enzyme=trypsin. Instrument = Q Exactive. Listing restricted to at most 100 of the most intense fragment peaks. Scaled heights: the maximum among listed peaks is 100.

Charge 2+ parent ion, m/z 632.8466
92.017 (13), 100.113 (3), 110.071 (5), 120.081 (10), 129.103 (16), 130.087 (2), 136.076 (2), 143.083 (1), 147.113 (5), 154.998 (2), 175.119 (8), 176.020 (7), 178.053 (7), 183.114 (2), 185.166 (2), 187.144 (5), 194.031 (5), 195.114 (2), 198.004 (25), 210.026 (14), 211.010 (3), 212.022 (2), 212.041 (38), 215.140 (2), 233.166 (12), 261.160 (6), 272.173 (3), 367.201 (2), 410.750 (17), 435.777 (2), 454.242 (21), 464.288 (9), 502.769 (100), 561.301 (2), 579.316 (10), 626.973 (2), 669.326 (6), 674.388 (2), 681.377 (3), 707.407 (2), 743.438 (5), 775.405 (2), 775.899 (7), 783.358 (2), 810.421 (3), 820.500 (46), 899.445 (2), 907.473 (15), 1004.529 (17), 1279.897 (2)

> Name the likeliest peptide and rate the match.
FLPPEQLHQR 0.95

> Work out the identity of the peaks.
H immonium (110.071), F immonium (120.081), y1 (175.119), int. PP (195.114), a2 (233.166), b2 (261.160), y7^2 (454.242), y8^2 (502.769), y5 (681.377), y6 (810.421), y7 (907.473), y8 (1004.529)